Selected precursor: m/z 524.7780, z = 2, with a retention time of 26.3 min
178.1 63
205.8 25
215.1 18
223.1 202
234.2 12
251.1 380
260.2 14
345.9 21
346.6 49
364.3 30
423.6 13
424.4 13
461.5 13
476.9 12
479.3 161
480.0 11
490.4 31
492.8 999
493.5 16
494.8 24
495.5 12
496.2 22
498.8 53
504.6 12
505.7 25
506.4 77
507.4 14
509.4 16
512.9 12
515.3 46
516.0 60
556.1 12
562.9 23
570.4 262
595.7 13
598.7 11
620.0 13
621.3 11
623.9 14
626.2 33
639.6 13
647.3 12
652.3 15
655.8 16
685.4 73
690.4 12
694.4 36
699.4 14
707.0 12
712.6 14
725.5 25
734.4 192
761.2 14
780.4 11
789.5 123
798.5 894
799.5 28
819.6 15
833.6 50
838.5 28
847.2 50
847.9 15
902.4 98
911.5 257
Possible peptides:
1. HILDM[+15.9949]YIK (99%)
Modifications: oxidation on M5
Explained intensity: 53%
Cleavages seen: 7 of 7
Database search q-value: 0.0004
Observed mass: 1047.541 Da
Stretches of unproven order: none
Ion assignments: 570.4 [y4] | 685.4 [y5 +D] | 798.5 [y6 +L] | 911.5 [y7 +I] | 251.1 [b2 +HI] | 364.3 [b3 +L] | 479.3 [b4 +D] | 626.2 [b5 +M[+15.9949]] | 789.5 [b6 +Y] | 902.4 [b7 +I] | 223.1 [a2] | 516.0 [precursor-H2O++] | 799.5 [y6 13C]

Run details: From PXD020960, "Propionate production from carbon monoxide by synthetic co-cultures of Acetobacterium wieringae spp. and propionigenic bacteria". Organisms in this study: Acetobacterium wieringae and Anaerotignum neopropionicum DSM 3847. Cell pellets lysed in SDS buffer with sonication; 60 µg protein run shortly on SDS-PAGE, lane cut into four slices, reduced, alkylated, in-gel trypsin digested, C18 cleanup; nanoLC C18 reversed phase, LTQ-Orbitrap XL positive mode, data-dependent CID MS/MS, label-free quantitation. The sample: strain: Acetobacterium wieringae strain JM + Anaerotignum neopropionicum DSM 3847; material: cell pellet; treatment: carbon monoxide with 20 mM acetate; medium: basal medium with 1 mM formate, 0.1 g/L yeast extract, 20 mM acetate, CO/N2/CO2 (50:30:20) headspace; time: day 15; extract: SDS lysate, in-gel trypsin digest; fraction: gel slice 2. Proteins were cut into peptides with trypsin. Fragmentation by CID. Fragment tolerance: 0.5 m/z.